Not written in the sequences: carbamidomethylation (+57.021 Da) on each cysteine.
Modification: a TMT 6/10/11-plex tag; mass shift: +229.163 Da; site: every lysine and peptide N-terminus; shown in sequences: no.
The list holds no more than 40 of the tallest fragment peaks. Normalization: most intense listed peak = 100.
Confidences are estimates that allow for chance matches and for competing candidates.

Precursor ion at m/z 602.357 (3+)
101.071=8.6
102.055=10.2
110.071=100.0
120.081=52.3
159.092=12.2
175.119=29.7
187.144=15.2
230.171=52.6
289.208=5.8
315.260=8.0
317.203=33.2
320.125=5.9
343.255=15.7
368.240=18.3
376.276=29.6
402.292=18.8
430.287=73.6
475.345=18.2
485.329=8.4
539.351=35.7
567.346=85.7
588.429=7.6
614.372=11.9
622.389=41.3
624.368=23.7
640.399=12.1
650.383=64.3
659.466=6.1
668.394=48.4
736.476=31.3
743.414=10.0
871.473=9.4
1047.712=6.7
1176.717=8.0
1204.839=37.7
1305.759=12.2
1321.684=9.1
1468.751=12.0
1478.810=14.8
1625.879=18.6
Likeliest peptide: LAAEEQFQALVK
Reliability: confident, 99%
PTMs: only the fixed ones; Elemental formula: C77[13C]8H139N17[15N]2O23; Bond coverage: 9 of 11; From protein: Golgin subfamily B member 1 (GOLGB1, Q14789); Species: Homo sapiens; Measured neutral mass: 1804.049 Da; Order not shown by the fragments: F7-Q8
Ions assigned: 230.17: tag ion, 120.08: imm. F, 376.28: y1+, 475.35: y2+, 343.26: b1+, 614.37: b4+, 102.06: imm. E, 743.41: b5+, 871.47: b6+, 101.07: imm. Q, 485.33: b3+, 315.26: a1+, 588.43: y3+, 659.47: y4+

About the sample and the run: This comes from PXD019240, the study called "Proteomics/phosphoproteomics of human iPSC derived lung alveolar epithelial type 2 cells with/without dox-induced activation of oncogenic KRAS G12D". Species: Homo sapiens. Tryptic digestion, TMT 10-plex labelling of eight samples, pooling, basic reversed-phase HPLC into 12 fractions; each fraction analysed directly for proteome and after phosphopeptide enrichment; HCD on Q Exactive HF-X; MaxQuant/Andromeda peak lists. Experimental condition: strain: iPSC line with NKX2-1 GFP and SFTPC tdTomato reporters; material: iPSC-derived alveolar epithelial type 2 cells; genotype: doxycycline-inducible KRAS G12D in AAVS1; extract: whole proteome; tmt mix: doxycycline vs vehicle. The protease used was trypsin. For these measurements the instrument was Q Exactive HF-X. Fragment peaks have been charge-reduced to 1+ wherever their charge could be determined.